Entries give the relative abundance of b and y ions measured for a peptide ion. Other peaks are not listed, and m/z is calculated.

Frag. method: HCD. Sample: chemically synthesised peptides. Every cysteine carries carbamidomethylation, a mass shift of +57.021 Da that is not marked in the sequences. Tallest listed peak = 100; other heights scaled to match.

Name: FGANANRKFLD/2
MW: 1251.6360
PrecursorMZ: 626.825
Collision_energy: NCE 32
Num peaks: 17
134.045 15 y1
205.097 92 b2
247.129 36 y2
276.134 34 b3
430.230 26 b8^2+
489.262 25 y8^2+
503.764 100 b9^2+
524.780 58 y9^2+
553.291 88 y10^2+
560.307 90 b10^2+
731.358 15 b7
792.436 46 y6
859.453 58 b8
863.473 50 y7
977.516 62 y8
1006.522 19 b9
1105.575 29 y10

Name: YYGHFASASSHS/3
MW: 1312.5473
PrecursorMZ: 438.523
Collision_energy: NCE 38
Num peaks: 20
106.050 3 y1
243.109 100 y2
261.111 2 b4^2+
327.134 2 b2
330.141 35 y3
334.645 2 b5^2+
413.680 1 b7^2+
417.173 26 y4
465.707 6 y9^2+
488.210 16 y5
494.218 6 y10^2+
521.214 9 b4
536.230 1 b10^2+
575.242 19 y6
575.749 1 y11^2+
646.279 20 y7
668.283 1 b5
739.320 1 b6
793.348 16 y8
930.406 1 y9

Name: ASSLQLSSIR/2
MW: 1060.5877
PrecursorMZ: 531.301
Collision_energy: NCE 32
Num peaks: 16
159.076 14 b2
175.119 16 y1
246.108 9 b3
288.203 5 y2
352.208 4 y6^2+
359.193 6 b4
375.235 17 y3
408.751 3 y7^2+
462.267 69 y4
487.251 3 b5
575.351 96 y5
703.410 100 y6
816.494 21 y7
887.483 2 b9
903.526 25 y8
990.558 3 y9

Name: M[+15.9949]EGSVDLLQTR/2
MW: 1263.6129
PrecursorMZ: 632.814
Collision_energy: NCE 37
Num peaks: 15
175.119 31 y1
276.167 26 y2
277.085 55 b2
334.107 22 b3
404.225 42 y3
421.139 8 b4
517.309 55 y4
520.207 1 b5
630.393 100 y5
635.234 2 b6
745.420 93 y6
844.489 32 y7
931.521 30 y8
988.542 76 y9
1117.585 15 y10

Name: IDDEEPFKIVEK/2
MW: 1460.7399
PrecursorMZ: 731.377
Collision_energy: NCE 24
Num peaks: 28
147.113 20 y1
229.118 14 b2
276.155 25 y2
344.145 16 b3
375.224 17 y3
430.766 3 y7^2+
473.188 18 b4
488.308 11 y4
495.287 4 y8^2+
544.269 1 b9^2+
559.808 26 y9^2+
602.230 24 b5
616.403 5 y5
617.322 100 y10^2+
658.324 3 b11^2+
674.835 55 y11^2+
699.283 1 b6
763.471 3 y6
846.352 4 b7
860.524 89 y7
974.447 5 b8
989.567 22 y8
1087.531 14 b9
1118.609 7 y9
1186.599 22 b10
1233.636 13 y10
1315.642 16 b11
1348.663 6 y11